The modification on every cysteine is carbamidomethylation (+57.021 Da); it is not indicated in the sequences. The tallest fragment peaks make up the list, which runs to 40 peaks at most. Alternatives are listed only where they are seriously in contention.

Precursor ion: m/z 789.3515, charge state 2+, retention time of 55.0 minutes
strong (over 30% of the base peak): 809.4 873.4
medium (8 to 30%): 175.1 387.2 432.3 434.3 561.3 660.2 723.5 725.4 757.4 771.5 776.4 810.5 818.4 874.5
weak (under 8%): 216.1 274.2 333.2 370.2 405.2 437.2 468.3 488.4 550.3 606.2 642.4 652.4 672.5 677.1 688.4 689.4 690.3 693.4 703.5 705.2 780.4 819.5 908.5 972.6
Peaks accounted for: 175.1 -> y1, 274.2 -> b3, 370.2 -> b4-H2O, 437.2 -> y7^2+, 550.3 -> y4, 606.2 -> b5, 688.4 -> b6-NH3, 703.5 -> y11^2+, 705.2 -> b6, 776.4 -> y6, 780.4 -> p-H2O^2+, 873.4 -> y7, 874.5 -> y7 iso1, 972.6 -> y8
Peptide call: GDTNW(diox)VPPEM(ox)VER (90%)
Formula: C66H100N18O25S
Theoretical neutral mass: 1576.6828 Da
Mass error: +3.6 ppm
Matched intensity: 42%
Bonds covered: 7 of 12
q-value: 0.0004
Neutral mass: 1576.688 Da
Residues the ladder does not order: G1-D2, N4-W5, P8-E9, M10-E12

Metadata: Source species: Salmonella phage SPN3US. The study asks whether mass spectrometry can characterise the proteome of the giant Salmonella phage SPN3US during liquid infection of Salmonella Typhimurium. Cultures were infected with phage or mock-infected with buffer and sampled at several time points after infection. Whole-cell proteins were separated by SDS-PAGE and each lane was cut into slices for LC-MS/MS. The sample: material: cells; medium: M9CA medium with glucose. Digestion enzyme: trypsin. These spectra were measured on Orbitrap Fusion Lumos. Low-resolution MS/MS; allow 0.5 m/z on fragment masses.